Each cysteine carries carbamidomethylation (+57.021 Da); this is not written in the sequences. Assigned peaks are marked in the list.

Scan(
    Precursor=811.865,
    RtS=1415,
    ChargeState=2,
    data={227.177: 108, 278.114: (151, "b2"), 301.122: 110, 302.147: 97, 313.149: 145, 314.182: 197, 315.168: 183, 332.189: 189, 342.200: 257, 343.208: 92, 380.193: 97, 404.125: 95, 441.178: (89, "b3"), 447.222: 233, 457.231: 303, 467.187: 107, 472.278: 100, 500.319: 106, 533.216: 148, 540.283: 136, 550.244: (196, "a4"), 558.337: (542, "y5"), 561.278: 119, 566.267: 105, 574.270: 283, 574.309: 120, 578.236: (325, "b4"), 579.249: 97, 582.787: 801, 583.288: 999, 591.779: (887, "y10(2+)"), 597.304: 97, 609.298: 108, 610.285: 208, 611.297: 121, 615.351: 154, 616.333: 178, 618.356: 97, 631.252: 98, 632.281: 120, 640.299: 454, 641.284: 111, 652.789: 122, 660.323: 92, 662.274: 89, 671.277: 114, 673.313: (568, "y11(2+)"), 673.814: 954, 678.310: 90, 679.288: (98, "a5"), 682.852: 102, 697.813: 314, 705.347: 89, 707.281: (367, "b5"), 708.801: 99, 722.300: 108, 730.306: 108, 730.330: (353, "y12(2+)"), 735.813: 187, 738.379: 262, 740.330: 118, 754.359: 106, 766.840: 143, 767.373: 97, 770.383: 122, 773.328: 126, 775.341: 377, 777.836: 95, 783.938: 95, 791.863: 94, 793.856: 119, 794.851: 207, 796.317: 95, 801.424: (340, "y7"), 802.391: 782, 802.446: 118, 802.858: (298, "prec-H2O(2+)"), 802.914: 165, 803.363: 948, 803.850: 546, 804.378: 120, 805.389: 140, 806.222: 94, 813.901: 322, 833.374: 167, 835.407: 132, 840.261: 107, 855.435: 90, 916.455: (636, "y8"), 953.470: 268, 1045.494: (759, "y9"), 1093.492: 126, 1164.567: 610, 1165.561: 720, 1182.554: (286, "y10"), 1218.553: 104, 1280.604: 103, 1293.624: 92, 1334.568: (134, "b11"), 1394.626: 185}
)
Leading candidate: YNYHEDNEGLVNR - 0.99
PTMs: none
Monoisotopic mass: 1621.7121 Da
Share of listed intensity explained: 26%
Cleavages seen: 8 of 12
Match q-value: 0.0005
From protein: Ferritin (EDS130_LOCUS31087, A0A816EBU4)
Measured neutral mass: 1621.715 Da
Probable second peptide in the scan: LLDDPNTNKYDQGK (2+, m/z 810.90): 227.18 -> b2; 447.22 -> y4; 457.23 -> b4; 610.29 -> y5; 738.38 -> y6; 953.47 -> y8; 1164.57 -> y10; 1394.63 -> y12

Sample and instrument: Origin (species): Adineta vaga. Experimental condition: material: whole animal soluble protein extract. Proteolytic enzyme: trypsin. Spectrometer: timsTOF Pro.